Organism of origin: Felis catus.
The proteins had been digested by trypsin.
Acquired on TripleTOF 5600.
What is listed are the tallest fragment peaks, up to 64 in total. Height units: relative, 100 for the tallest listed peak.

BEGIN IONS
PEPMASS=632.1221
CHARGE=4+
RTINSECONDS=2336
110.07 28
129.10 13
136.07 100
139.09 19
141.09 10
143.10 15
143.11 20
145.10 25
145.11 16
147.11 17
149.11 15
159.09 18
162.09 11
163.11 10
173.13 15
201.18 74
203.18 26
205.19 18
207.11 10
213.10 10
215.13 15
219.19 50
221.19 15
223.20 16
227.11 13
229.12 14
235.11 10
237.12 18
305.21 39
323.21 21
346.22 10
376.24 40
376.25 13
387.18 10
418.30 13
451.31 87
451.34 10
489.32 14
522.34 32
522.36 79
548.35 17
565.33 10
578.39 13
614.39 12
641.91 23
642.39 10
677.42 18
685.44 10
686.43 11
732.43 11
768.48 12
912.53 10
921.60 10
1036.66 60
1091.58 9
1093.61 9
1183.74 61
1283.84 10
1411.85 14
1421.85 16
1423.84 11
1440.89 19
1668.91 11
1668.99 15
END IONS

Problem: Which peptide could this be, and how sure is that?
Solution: (+304.21)-ALK(+304.21)DFVASIDATYAK(+304.21)
Posterior probability: 99%

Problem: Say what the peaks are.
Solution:
451.31 y1
522.36 y2
376.25 b1
1036.66 b4
1183.74 b5
641.91 b6²⁺
677.42 b7²⁺
1440.89 b8
1668.99 b10
1423.84 b8-NH3
768.48 b9-H2O²⁺
912.53 b12-NH3²⁺
136.07 imm(Y)